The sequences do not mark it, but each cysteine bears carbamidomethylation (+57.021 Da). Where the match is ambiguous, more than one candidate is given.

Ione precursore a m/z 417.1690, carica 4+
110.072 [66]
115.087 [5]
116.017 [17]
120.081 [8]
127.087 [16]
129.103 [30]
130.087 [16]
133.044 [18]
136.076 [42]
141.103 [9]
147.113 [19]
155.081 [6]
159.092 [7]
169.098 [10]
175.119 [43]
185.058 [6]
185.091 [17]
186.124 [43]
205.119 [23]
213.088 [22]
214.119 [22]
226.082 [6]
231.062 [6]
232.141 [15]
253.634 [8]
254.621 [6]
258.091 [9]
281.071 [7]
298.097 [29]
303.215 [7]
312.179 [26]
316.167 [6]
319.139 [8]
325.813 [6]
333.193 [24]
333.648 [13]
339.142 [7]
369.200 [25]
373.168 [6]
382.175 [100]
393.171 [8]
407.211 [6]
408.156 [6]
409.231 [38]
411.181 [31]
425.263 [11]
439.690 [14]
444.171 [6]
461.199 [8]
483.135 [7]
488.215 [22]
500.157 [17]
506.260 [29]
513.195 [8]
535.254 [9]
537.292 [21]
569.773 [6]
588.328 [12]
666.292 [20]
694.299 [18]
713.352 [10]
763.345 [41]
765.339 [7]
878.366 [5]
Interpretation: NVDDCSPDPCHHGR [0.99]
Modifications: only the fixed ones
Calculated monoisotopic mass: 1664.6420 Da
Explained intensity: 52%
Bonds covered: 10 of 13
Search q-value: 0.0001
Protein match: Neurogenic locus notch homolog protein 3 (NOTCH3, Q9UM47)
Location: 545-558
Organism: Homo sapiens
Observed mass: 1664.647 Da
Peaks accounted for:
mz,ion
110.072,immonium H
133.044,immonium C(cam)
175.119,y1
185.091,SP internal
186.124,a2
213.088,PD internal
214.119,b2
231.062,DD internal
232.141,y2
253.634,y4(2+)
258.091,PC internal
298.097,CH internal
325.813,y8(3+)
333.648,y5(2+)
369.200,y3
382.175,y6(2+)
439.690,y7(2+)
444.171,b4
488.215,y8(2+)
506.260,y4
666.292,y5
763.345,y6
878.366,y7

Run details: This sample is of Homo sapiens origin. Conditions of this sample: strain: primary bone marrow mesenchymal stem cells; material: extracellular vesicles from conditioned medium; treatment: 3D dynamic aggregate culture; medium: alpha-MEM with 10% EV-depleted fetal bovine serum; extract: PEG precipitation, S-trap digest, high pH reversed-phase fractionation. Proteins were proteolysed with trypsin. The instrument in this experiment was Q Exactive HF.